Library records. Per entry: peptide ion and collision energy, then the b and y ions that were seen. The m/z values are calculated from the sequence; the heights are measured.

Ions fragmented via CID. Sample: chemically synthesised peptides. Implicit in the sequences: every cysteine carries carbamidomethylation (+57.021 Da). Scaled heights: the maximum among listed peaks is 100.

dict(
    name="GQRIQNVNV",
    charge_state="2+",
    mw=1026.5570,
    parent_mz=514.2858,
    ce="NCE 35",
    ms2=[(186.087, 7, "b2"), (228.140, 1, "b4^2+"), (232.129, 46, "y2"), (292.169, 1, "b5^2+"), (331.198, 7, "y3"), (342.188, 11, "b3"), (349.191, 1, "b6^2+"), (398.725, 14, "b7^2+"), (421.746, 1, "y7^2+"), (445.241, 15, "y4"), (455.746, 86, "b8^2+"), (485.775, 1, "y8^2+"), (573.299, 8, "y5"), (583.331, 33, "b5"), (686.383, 7, "y6"), (697.374, 17, "b6"), (796.442, 100, "b7"), (842.484, 3, "y7"), (910.485, 3, "b8")]
)

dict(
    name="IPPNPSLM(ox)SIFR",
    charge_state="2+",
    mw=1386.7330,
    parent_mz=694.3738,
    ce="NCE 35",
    ms2=[(211.144, 2, "b2"), (308.197, 1, "b3"), (322.187, 2, "y2"), (422.240, 3, "b4"), (435.231, 2, "y7^2+"), (435.271, 2, "y3"), (483.758, 6, "y8^2+"), (519.293, 1, "b5"), (522.303, 2, "y4"), (589.305, 23, "y10^2+"), (606.325, 8, "b6"), (637.832, 100, "y11^2+"), (669.339, 5, "y5"), (719.409, 5, "b7"), (782.423, 5, "y6"), (866.444, 2, "b8"), (869.455, 1, "y7"), (953.476, 5, "b9"), (966.508, 13, "y8"), (1066.560, 2, "b10"), (1080.551, 1, "y9"), (1177.603, 35, "y10"), (1213.629, 2, "b11"), (1274.656, 1, "y11")]
)

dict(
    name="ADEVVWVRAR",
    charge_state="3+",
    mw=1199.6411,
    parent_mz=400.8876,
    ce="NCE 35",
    ms2=[(175.119, 4, "y1"), (187.071, 24, "b2"), (201.632, 2, "y3^2+"), (246.156, 2, "y2"), (251.166, 3, "y4^2+"), (316.114, 7, "b3"), (344.206, 26, "y5^2+"), (393.740, 85, "y6^2+"), (415.182, 4, "b4"), (443.275, 49, "y7^2+"), (501.326, 2, "y4"), (507.796, 100, "y8^2+"), (514.251, 3, "b5"), (565.309, 34, "y9^2+"), (687.405, 1, "y5"), (700.330, 1, "b6"), (799.398, 1, "b7")]
)

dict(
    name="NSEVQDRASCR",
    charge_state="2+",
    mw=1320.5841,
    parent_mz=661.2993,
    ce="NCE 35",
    ms2=[(202.082, 12, "b2"), (325.164, 78, "y5^2+"), (331.125, 38, "b3"), (335.150, 9, "y2"), (382.677, 2, "y6^2+"), (415.194, 3, "b7^2+"), (422.182, 23, "y3"), (430.193, 18, "b4"), (446.706, 6, "y7^2+"), (450.712, 4, "b8^2+"), (493.219, 54, "y4"), (494.228, 15, "b9^2+"), (496.241, 71, "y8^2+"), (558.252, 20, "b5"), (560.762, 23, "y9^2+"), (574.243, 7, "b10^2+"), (604.278, 32, "y10^2+"), (649.320, 100, "y5"), (673.279, 18, "b6"), (764.347, 6, "y6"), (829.380, 16, "b7"), (892.405, 2, "y7"), (900.417, 10, "b8"), (987.449, 11, "b9"), (991.474, 2, "y8"), (1120.516, 3, "y9"), (1147.480, 16, "b10")]
)

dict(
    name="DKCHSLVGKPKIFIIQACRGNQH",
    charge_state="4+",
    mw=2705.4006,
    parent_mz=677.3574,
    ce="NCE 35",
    ms2=[(202.584, 1, "b3^2+"), (210.088, 1, "b5^3+"), (228.104, 1, "y4^2+"), (244.129, 4, "b2"), (247.783, 1, "b6^3+"), (271.113, 1, "b4^2+"), (280.806, 2, "b7^3+"), (284.135, 1, "y2"), (306.154, 1, "y5^2+"), (324.147, 1, "y8^3+"), (342.511, 1, "b9^3+"), (371.171, 1, "b6^2+"), (374.862, 2, "b10^3+"), (386.169, 3, "y6^2+"), (398.178, 2, "y3"), (399.537, 1, "y10^3+"), (404.160, 8, "b3"), (417.561, 1, "b11^3+"), (420.705, 2, "b7^2+"), (421.688, 3, "y7^2+"), (448.559, 1, "y11^3+"), (449.216, 2, "b8^2+"), (455.200, 6, "y4"), (455.255, 6, "b12^3+"), (485.717, 4, "y8^2+"), (486.254, 3, "y12^3+"), (504.278, 5, "b13^3+"), (513.263, 17, "b9^2+"), (541.219, 10, "b4"), (542.259, 15, "y9^2+"), (561.303, 34, "y14^3+"), (561.790, 34, "b10^2+"), (579.668, 6, "b15^3+"), (598.801, 7, "y10^2+"), (604.002, 7, "y15^3+"), (611.301, 9, "y5"), (622.354, 15, "b16^3+"), (623.009, 15, "y16^3+"), (625.837, 12, "b11^2+"), (628.251, 8, "b5"), (646.033, 8, "b17^3+"), (656.032, 18, "y17^3+"), (682.379, 3, "b12^2+"), (693.726, 1, "y18^3+"), (722.737, 36, "y19^3+"), (728.878, 34, "y12^2+"), (741.335, 8, "b6"), (751.410, 11, "b19^3+"), (768.423, 55, "y20^3+"), (770.417, 8, "b20^3+"), (771.331, 11, "y6"), (792.925, 6, "y13^2+"), (808.431, 21, "b21^3+"), (812.456, 31, "b14^2+"), (840.403, 22, "b7"), (841.451, 100, "y14^2+"), (842.369, 39, "y7"), (864.465, 2, "y22^3+"), (868.998, 6, "b15^2+"), (897.425, 11, "b8"), (905.499, 1, "y15^2+"), (933.027, 4, "b16^2+"), (934.010, 18, "y16^2+"), (968.545, 3, "b17^2+"), (970.427, 11, "y8"), (983.544, 9, "y17^2+"), (1025.520, 14, "b9"), (1040.086, 7, "y18^2+"), (1048.561, 1, "b18^2+"), (1083.511, 16, "y9"), (1083.602, 16, "y19^2+"), (1122.572, 1, "b10"), (1155.122, 10, "b20^2+"), (1196.595, 3, "y10"), (1212.144, 3, "b21^2+"), (1250.667, 1, "b11"), (1343.664, 1, "y11"), (1363.751, 1, "b12"), (1456.748, 1, "y12"), (1584.843, 1, "y13"), (1681.896, 1, "y14")]
)

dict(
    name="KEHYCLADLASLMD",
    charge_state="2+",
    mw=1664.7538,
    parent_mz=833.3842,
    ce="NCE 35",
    ms2=[(258.145, 1, "b2"), (265.085, 4, "y2"), (378.169, 2, "y3"), (395.204, 2, "b3"), (451.713, 1, "b7^2+"), (465.201, 3, "y4"), (509.227, 2, "b8^2+"), (536.238, 2, "y5"), (558.267, 4, "b4"), (565.769, 5, "b9^2+"), (601.287, 8, "b10^2+"), (644.803, 17, "b11^2+"), (649.323, 6, "y6"), (701.345, 47, "b12^2+"), (704.815, 1, "y12^2+"), (718.298, 8, "b5"), (764.349, 3, "y7"), (766.865, 100, "b13^2+"), (769.337, 2, "y13^2+"), (831.382, 1, "b6"), (835.387, 1, "y8"), (902.419, 11, "b7"), (948.471, 2, "y9"), (1017.446, 16, "b8"), (1108.501, 3, "y10"), (1130.530, 13, "b9"), (1201.567, 22, "b10"), (1271.565, 3, "y11"), (1288.599, 8, "b11"), (1401.683, 9, "b12"), (1408.624, 2, "y12"), (1537.666, 1, "y13")]
)

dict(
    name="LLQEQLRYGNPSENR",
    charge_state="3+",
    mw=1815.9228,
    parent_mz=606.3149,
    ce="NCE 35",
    ms2=[(175.119, 1, "y1"), (227.175, 6, "b2"), (253.122, 1, "y4^2+"), (289.162, 6, "y2"), (301.648, 11, "y5^2+"), (355.234, 3, "b3"), (358.670, 1, "y6^2+"), (387.180, 1, "y7^2+"), (418.204, 2, "y3"), (441.264, 5, "b7^2+"), (468.712, 1, "y8^2+"), (484.277, 3, "b4"), (505.237, 4, "y4"), (522.795, 3, "b8^2+"), (546.763, 15, "y9^2+"), (551.306, 4, "b9^2+"), (602.289, 9, "y5"), (603.305, 1, "y10^2+"), (608.328, 1, "b10^2+"), (612.335, 1, "b5"), (656.854, 1, "b11^2+"), (667.334, 13, "y11^2+"), (700.370, 1, "b12^2+"), (716.332, 5, "y6"), (725.419, 4, "b6"), (731.855, 39, "y12^2+"), (764.891, 2, "b13^2+"), (773.354, 5, "y7"), (795.885, 100, "y13^2+"), (821.913, 1, "b14^2+"), (852.427, 7, "y14^2+"), (881.520, 2, "b7"), (936.417, 4, "y8"), (1044.584, 1, "b8"), (1101.605, 1, "b9"), (1215.648, 3, "b10")]
)

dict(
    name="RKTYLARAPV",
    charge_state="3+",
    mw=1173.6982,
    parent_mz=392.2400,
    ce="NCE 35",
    ms2=[(118.086, 1, "y1"), (143.105, 1, "b2^2+"), (193.629, 1, "b3^2+"), (215.139, 7, "y2"), (257.161, 2, "y5^2+"), (275.161, 7, "b4^2+"), (285.203, 16, "b2"), (286.176, 5, "y3"), (313.703, 12, "y6^2+"), (331.703, 14, "b5^2+"), (367.221, 1, "b6^2+"), (386.251, 31, "b3"), (395.235, 1, "y7^2+"), (442.277, 15, "y4"), (445.272, 14, "b7^2+"), (445.758, 14, "y8^2+"), (480.791, 44, "b8^2+"), (509.806, 1, "y9^2+"), (513.314, 100, "y5"), (529.317, 2, "b9^2+"), (549.314, 11, "b4"), (626.398, 28, "y6"), (662.398, 1, "b5"), (733.436, 1, "b6"), (789.462, 3, "y7"), (890.509, 1, "y8")]
)

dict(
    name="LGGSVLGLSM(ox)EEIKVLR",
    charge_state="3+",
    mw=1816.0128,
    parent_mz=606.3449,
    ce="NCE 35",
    ms2=[(171.113, 1, "b2"), (175.119, 1, "y1"), (194.139, 1, "y3^2+"), (228.134, 3, "b3"), (258.187, 1, "y4^2+"), (288.203, 1, "y2"), (314.729, 6, "y5^2+"), (315.166, 6, "b4"), (379.250, 2, "y6^2+"), (387.271, 3, "y3"), (414.235, 15, "b5"), (443.771, 2, "y7^2+"), (515.366, 2, "y4"), (517.289, 10, "y8^2+"), (527.319, 17, "b6"), (560.805, 36, "y9^2+"), (584.340, 3, "b7"), (617.347, 15, "y10^2+"), (628.450, 2, "y5"), (645.858, 100, "y11^2+"), (697.424, 3, "b8"), (702.400, 90, "y12^2+"), (751.934, 39, "y13^2+"), (757.493, 1, "y6"), (765.416, 1, "b15^2+"), (784.456, 2, "b9"), (795.450, 18, "y14^2+"), (821.958, 1, "b16^2+"), (823.961, 47, "y15^2+"), (852.472, 62, "y16^2+"), (886.536, 1, "y7"), (931.492, 1, "b10"), (1033.571, 1, "y8"), (1060.534, 1, "b11"), (1120.603, 1, "y9"), (1189.577, 1, "b12"), (1233.687, 1, "y10"), (1290.709, 1, "y11"), (1302.661, 1, "b13")]
)

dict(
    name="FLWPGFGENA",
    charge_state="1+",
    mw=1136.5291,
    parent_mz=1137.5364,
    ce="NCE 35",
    ms2=[(390.162, 1, "y4"), (447.239, 1, "b3"), (537.230, 1, "y5"), (544.292, 1, "b4"), (594.252, 1, "y6"), (601.313, 1, "b5"), (691.305, 100, "y7"), (748.382, 6, "b6"), (805.403, 2, "b7"), (877.384, 37, "y8"), (934.446, 9, "b8"), (990.468, 1, "y9"), (1048.489, 11, "b9")]
)